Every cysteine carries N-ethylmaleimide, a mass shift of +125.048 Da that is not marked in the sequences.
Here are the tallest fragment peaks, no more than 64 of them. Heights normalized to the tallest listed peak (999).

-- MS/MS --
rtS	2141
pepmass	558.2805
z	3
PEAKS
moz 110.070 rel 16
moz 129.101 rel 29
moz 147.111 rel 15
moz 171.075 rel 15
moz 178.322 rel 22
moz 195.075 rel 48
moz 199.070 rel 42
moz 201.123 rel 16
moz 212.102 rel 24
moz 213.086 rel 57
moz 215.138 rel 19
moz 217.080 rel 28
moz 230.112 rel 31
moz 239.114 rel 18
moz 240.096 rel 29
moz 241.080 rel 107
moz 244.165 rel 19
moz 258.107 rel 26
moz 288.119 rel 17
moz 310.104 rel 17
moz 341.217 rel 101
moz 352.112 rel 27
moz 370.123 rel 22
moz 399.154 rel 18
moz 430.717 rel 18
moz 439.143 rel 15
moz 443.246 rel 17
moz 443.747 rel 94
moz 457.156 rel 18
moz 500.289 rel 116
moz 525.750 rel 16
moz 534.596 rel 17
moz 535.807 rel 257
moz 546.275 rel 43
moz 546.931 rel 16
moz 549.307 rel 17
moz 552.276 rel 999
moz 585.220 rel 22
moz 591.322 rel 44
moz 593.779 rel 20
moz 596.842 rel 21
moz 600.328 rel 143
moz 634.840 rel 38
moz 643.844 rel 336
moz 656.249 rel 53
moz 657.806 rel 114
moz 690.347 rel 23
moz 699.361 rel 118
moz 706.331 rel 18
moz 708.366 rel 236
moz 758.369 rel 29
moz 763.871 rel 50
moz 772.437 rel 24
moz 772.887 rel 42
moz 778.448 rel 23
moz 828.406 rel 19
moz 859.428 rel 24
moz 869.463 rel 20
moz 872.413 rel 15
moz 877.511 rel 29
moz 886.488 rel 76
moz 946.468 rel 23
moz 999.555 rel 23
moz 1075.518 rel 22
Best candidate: QEESEAINFRQPPK
Confidence: 0.99
Calculated monoisotopic mass: 1671.8216 Da | Mass error: -1.2 ppm | Matched intensity: 82% | Cleavages seen: 11 of 13
Marked peaks:
| m/z | ion |
|---|---|
| 129.101 | y1-H2O |
| 147.111 | y1 |
| 199.070 | int. ES-H2O |
| 217.080 | int. ES |
| 230.112 | a2 |
| 240.096 | b2-H2O |
| 241.080 | b2-NH3 |
| 244.165 | y2 |
| 258.107 | b2 |
| 288.119 | int. SEA |
| 341.217 | y3 |
| 370.123 | b3-NH3 |
| 443.747 | y7(2+) |
| 457.156 | b4-NH3 |
| 500.289 | y8(2+) |
| 535.807 | y9(2+) |
| 546.275 | int. NFRQ |
| 552.276 | precursor-H2O(3+) |
| 591.322 | y10-H2O(2+) |
| 593.779 | b10-H2O(2+) |
| 600.328 | y10(2+) |
| 634.840 | y11-H2O(2+) |
| 643.844 | y11(2+) |
| 656.249 | b6-H2O |
| 657.806 | b11-H2O(2+) |
| 699.361 | y12-H2O(2+) |
| 706.331 | b12-H2O(2+) |
| 708.366 | y12(2+) |
| 772.437 | y6 |
| 772.887 | y13(2+) |
| 869.463 | y7-NH3 |
| 886.488 | y7 |

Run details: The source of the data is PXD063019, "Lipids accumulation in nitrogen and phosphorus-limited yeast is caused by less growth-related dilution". Organisms in this study: Yarrowia lipolytica and Rhodotorula toruloides. Recorded for this sample: strain: IFO0880; material: cells; method: label-free data-dependent acquisition, Orbitrap Fusion Lumos. For digestion, trypsin was used. Note that fragmentation was by HCD.